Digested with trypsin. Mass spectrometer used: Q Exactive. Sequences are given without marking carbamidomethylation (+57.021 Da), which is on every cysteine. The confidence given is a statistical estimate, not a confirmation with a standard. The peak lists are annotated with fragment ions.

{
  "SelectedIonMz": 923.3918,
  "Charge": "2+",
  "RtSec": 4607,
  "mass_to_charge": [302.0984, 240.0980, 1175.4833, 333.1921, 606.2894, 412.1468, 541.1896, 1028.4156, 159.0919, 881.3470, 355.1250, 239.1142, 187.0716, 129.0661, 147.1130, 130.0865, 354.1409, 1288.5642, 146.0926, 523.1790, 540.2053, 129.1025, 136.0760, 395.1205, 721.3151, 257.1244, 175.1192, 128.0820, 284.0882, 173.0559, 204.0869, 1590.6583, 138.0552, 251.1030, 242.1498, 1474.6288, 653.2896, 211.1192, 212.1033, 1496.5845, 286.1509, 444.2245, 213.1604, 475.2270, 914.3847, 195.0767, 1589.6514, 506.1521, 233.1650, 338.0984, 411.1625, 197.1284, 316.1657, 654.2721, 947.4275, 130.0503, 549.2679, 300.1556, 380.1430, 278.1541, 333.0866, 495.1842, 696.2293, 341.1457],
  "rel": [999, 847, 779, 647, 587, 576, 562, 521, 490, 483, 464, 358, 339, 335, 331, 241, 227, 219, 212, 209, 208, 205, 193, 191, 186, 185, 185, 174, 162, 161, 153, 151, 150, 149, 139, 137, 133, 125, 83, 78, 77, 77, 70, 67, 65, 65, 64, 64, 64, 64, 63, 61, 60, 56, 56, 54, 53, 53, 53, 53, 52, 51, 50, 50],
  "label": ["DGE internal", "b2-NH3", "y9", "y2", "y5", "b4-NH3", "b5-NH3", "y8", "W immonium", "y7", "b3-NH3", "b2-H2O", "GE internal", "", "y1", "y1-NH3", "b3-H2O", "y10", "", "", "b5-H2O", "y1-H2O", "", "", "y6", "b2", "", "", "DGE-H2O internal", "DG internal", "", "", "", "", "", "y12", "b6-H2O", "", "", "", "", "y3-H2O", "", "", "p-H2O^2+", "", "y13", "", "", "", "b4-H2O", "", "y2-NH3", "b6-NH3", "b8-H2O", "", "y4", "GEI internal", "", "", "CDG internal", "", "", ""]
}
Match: QQDGEIFFCDGSEWK, probability 0.99
Theoretical neutral mass: 1844.7676 Da | Error: +0.8 ppm | Matched intensity: 76% | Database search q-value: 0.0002